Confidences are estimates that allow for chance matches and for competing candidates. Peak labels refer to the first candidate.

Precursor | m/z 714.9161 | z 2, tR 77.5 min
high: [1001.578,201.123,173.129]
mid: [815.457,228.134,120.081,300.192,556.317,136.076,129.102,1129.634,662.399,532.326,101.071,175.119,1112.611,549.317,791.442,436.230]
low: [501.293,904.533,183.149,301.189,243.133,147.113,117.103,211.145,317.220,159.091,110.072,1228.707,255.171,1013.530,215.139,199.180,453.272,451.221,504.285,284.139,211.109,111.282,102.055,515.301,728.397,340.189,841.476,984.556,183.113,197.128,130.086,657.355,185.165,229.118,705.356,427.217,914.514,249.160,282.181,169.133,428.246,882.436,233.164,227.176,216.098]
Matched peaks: y1+ +R (175.12), y3+ +FN (436.23), y4+ +I (549.32), y5+ +I (662.40), y6+ +E (791.44), y7+ +L (904.53), y8+ +P (1001.58), y8++ (501.29), y9+ +Q (1129.63), y10+ +V (1228.71), b2+ +SL (201.12), b3+ +V (300.19), b4+ +Q (428.25), y8-NH3+ (984.56), y9-NH3+ (1112.61), y9-H2O++ (556.32), b2-H2O+ (183.11), b3-H2O+ (282.18), a2+ (173.13), internal PL-CO (183.15), internal II-CO (199.18), internal PL (211.15), internal LE-CO (215.14), internal II (227.18), internal VQ (228.13), internal LE (243.13), internal PLE (340.19), internal PLEI (453.27), Imm-Q (101.07), Imm-E (102.06), Imm-F (120.08)
Best hit: SLVQPLEIIFNR 0.99
PTMs: none | Matched intensity: 70% | Cleavages seen: 9 of 11 | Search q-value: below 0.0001 | Observed mass: 1427.818 Da | Order not shown by the fragments: S1-L2, F10-N11

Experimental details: This sample is of Maribacter sp. MAR_2009_72 origin. Conditions of this sample: strain: MAR_2009_72 (DSM 29384); material: cells; medium: HaHa_100V with 0.3 g/L casamino acids; treatment: galactose; dose: 2 g/L; time: harvest at OD600 0.25. The protease here was trypsin. Acquisition details: instrument Q Exactive HF, fragmentation HCD.